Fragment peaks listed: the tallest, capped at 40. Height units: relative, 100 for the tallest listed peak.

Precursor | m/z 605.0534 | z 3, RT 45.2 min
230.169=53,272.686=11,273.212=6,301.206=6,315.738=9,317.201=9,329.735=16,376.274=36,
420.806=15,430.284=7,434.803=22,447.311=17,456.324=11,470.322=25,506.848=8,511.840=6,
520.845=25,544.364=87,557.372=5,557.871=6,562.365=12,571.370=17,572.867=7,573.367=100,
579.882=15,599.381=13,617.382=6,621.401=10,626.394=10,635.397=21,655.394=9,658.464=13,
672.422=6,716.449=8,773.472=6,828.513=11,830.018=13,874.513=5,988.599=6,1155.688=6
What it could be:
* (tmt)-AK(tmt)PLATTQPAK(tmt) | 99%
Modified residues: a TMT 6/10/11-plex tag on the N-terminus, a TMT 6/10/11-plex tag on K2 and a TMT 6/10/11-plex tag on K11
Formula: C74[13C]12H148N17[15N]3O21
Monoisotopic mass: 1812.1442 Da
Precursor mass error: -3.2 ppm
Share of listed intensity explained: 64%
Protein match: Microtubule-associated protein 4 (Map4, P27546)
Precursor neutral mass: 1812.138 Da
Assignments:
ion	m/z
y_1	376.27
y_2	447.31
y_3	544.36
y_3++	272.69
y_4	672.42
y_5	773.47
y_6	874.51
y_9	1155.69
b_1	301.21
b_2	658.46
b_2++	329.74
b_4++	434.80
b_5++	470.32
b_6++	520.85
b_7++	571.37
b_8++	635.40
y_2-NH3	430.28
y_4-NH3	655.39
b_6-H2O++	511.84
b_7-H2O++	562.37
b_8-H2O++	626.39
a_1	273.21
p-NH3+++	599.38
whole tag	230.17

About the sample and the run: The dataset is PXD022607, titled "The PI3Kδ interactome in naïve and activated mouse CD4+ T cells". Sample from Mus musculus. Recorded for this sample: material: CD4+ T cell blasts; extract: streptavidin affinity purification; mixed: p110δ-AviTag vs control pull-down, unstimulated vs TCR-stimulated. Cleavage enzyme: trypsin. Fragment spectra were generated by HCD and measured on Q Exactive Plus.